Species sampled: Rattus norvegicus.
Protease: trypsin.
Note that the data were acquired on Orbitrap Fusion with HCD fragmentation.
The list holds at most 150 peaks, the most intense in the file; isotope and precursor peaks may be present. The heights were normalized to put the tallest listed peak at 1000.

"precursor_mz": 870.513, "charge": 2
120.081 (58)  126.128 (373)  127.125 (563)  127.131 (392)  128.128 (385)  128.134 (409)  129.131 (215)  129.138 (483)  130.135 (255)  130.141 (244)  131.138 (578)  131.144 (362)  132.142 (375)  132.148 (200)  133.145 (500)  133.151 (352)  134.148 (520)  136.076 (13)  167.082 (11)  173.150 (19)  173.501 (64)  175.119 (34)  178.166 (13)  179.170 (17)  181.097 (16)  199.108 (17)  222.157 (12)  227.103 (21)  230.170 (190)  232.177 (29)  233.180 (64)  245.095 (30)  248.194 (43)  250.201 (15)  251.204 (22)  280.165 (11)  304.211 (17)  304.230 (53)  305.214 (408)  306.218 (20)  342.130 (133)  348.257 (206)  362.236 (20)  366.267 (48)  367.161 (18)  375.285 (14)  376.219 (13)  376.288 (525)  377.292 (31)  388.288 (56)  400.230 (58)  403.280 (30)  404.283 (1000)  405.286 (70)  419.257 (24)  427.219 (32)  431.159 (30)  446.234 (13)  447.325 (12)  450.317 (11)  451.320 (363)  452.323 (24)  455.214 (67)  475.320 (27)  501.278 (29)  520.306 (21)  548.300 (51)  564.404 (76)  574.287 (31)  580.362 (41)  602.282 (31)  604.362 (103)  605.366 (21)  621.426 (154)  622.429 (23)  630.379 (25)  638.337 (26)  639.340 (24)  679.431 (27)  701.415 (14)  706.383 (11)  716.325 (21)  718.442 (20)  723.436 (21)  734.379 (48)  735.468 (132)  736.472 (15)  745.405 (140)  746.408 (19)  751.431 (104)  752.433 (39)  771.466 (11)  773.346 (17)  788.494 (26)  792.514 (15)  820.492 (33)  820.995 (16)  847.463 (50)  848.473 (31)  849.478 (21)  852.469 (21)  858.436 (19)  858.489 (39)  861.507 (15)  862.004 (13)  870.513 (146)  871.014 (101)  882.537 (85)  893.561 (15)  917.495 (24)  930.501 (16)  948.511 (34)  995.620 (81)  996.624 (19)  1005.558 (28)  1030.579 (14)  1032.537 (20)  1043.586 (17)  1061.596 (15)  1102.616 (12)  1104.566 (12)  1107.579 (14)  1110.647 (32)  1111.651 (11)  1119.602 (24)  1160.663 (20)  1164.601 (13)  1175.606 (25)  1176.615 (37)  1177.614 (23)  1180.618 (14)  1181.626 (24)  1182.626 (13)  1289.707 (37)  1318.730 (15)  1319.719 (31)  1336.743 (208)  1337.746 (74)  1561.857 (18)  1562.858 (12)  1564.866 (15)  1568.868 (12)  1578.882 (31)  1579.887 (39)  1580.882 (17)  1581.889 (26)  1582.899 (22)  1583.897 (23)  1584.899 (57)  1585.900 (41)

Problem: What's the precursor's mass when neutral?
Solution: First m/z − 1.00728, then × 2: 1739.011 Da.

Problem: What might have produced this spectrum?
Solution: [TMTpro]-VPEDLFNGLK[TMTpro]
Certainty: secure, 99%

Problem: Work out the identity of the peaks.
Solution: 120.08 Imm-F, 126.13 reporter, 127.13 reporter, 127.13 reporter, 128.13 reporter, 128.13 reporter, 129.13 reporter, 129.14 reporter, 130.14 reporter, 130.14 reporter, 131.14 reporter, 131.14 reporter, 132.14 reporter, 132.15 reporter, 133.15 reporter, 133.15 reporter, 134.15 reporter, 199.11 internal PE-CO, 227.10 internal PE, 305.21 whole tag, 306.22 whole tag iso1, 342.13 internal PED, 376.29 a1, 377.29 a1 iso1, 404.28 b1, 405.29 b1 iso1, 451.32 y1, 452.32 y1 iso1, 455.21 internal PEDL, 564.40 y2, 602.28 internal PEDLF, 621.43 y3, 622.43 y3 iso1, 630.38 b3, 716.33 internal PEDLFN, 718.44 y4-NH3, 735.47 y4, 736.47 y4 iso1, 745.41 b4, 746.41 b4 iso1, 858.49 b5, 861.51 precursor-H2O++, 862.00 precursor-H2O++ iso1, 870.51 precursor++, 871.01 precursor++ iso1, 882.54 y5, 995.62 y6, 996.62 y6 iso1, 1005.56 b6, 1110.65 y7, 1111.65 y7 iso1, 1119.60 b7, 1176.62 b8, 1177.61 b8 iso1, 1289.71 b9, 1318.73 y9-H2O, 1319.72 y9-NH3, 1336.74 y9, 1337.75 y9 iso1